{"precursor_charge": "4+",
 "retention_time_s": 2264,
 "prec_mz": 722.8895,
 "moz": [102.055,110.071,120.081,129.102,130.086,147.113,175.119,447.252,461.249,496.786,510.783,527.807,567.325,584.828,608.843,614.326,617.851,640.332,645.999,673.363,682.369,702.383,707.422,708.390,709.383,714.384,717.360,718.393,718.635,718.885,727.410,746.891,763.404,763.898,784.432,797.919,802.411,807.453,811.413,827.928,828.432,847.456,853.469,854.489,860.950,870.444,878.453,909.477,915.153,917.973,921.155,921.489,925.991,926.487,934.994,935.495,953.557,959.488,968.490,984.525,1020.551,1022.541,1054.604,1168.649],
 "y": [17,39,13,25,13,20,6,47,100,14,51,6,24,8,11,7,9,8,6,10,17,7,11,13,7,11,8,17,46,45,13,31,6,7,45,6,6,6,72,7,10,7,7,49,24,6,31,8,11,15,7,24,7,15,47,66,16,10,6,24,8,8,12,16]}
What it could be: {"SRLEQLGHVLTEEEVNTVFERFKK": 0.99}
Chemical formula: C128H206N36O40
Calculated mass: 2887.5192 Da
Error: +3.4 ppm
Bonds covered: 16 of 23
From protein: 2-isopropylmalate synthase (leuA, B2ULC1)
Protein positions: 341-364
Ion assignments: 102.055 [Imm-E]; 110.071 [Imm-H]; 120.081 [Imm-F]; 129.102 [y(1)-H2O]; 130.086 [y(1)-NH3]; 147.113 [y(1)]; 461.249 [b(8)^2]; 510.783 [b(9)^2]; 527.807 [y(8)^2]; 567.325 [b(10)^2]; 584.828 [y(9)^2]; 608.843 [b(11)-H2O^2]; 614.326 [b(5)]; 617.851 [b(11)^2]; 645.999 [b(17)^3]; 673.363 [b(12)-H2O^2]; 682.369 [b(12)^2]; 707.422 [y(5)]; 718.635 [p-NH3^4]; 718.885 [p-NH3^4+i]; 727.410 [b(6)]; 746.891 [b(13)^2]; 763.404 [y(12)^2]; 784.432 [b(7)]; 802.411 [b(14)-H2O^2]; 811.413 [b(14)^2]; 827.928 [y(13)^2]; 828.432 [y(13)^2+i]; 854.489 [y(6)]; 860.950 [b(15)^2]; 878.453 [y(14)^2]; 917.973 [b(16)^2]; 921.489 [b(8)]; 925.991 [y(15)-H2O^2]; 926.487 [y(15)-NH3^2]; 934.994 [y(15)^2]; 935.495 [y(15)^2+i]; 953.557 [y(7)]; 959.488 [b(17)-H2O^2]; 968.490 [b(17)^2]; 984.525 [y(16)^2]; 1020.551 [b(9)]; 1054.604 [y(8)]; 1168.649 [y(9)]

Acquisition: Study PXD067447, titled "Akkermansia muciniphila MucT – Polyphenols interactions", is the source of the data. The analysed material came from Akkermansia muciniphila ATCC BAA-835. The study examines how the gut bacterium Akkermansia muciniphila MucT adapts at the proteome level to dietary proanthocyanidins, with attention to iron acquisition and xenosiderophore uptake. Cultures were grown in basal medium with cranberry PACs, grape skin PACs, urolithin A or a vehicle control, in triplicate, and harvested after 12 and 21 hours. Enzyme: trypsin. Spectra were recorded on Orbitrap Exploris 480 using HCD fragmentation.